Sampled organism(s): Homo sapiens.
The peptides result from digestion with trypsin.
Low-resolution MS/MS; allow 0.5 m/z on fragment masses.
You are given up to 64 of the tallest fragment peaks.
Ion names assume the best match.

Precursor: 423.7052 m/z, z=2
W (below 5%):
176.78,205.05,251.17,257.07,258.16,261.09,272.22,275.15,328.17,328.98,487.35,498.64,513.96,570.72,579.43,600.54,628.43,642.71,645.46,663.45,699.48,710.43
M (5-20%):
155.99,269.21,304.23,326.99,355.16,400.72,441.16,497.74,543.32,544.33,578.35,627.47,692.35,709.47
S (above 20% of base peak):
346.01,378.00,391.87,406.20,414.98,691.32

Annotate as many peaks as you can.
y1 +H: 155.99
y2 +L: 269.21
y3 +H: 406.20
y4 +H: 543.32
y4 2+: 272.22
y6 +GV: 699.48
b2 +M(ox)G: 205.05
b3 +V: 304.23
b4 +H: 441.16
b5 +H: 578.35
b6 +L: 691.32
y2-H2O: 251.17
a6: 663.45
parent-H2O 2+: 414.98
b5 13C: 579.43
b6 13C: 692.35

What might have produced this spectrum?
M(ox)GVHHLH - very high, 99%

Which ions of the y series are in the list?
y1, y2, y3, y4 and y6.

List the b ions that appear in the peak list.
b2, b3, b4, b5 and b6.

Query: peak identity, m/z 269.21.
mz=269.21; ion=y2; description=the last 2 residues (LH), charge 1+

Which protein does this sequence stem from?
Tight junction-associated protein 1 (TJAP1, Q5JTD0), residues 535 to 541.